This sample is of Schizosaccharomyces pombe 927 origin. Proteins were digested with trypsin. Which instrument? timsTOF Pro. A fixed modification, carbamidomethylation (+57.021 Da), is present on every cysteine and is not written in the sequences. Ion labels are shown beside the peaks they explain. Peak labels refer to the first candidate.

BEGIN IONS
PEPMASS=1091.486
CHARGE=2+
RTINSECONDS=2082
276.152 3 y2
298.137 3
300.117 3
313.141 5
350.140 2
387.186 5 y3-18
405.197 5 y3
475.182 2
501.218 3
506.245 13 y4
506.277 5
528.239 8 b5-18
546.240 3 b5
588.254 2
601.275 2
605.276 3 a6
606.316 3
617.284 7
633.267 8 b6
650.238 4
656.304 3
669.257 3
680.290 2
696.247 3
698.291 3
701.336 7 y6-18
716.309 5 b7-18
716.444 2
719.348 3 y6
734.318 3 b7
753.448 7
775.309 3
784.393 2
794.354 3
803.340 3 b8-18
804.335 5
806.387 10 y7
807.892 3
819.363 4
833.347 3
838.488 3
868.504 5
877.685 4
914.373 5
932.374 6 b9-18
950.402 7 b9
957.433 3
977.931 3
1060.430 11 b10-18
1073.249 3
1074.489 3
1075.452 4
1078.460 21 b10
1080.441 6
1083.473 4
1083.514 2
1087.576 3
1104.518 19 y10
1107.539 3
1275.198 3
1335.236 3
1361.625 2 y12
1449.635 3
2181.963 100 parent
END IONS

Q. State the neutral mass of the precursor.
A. M = (m/z − 1.00728) × 2 = 2180.957 Da.

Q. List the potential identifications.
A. VETSESTSEQPSNSNVTEEK
Match confidence: firm, 99%

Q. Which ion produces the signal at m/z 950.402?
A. For m/z 950.402, the assignment is b9: the first 9 residues (VETSESTSE), charge 1+.

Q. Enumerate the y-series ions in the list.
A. y2, y3, y4, y6, y7, y10 and y12.

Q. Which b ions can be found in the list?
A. b5, b6, b7, b9 and b10.

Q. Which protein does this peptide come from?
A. SWI/SNF and RSC complexes subunit arp9 (arp9, Q9UTQ7), residues 70 to 89.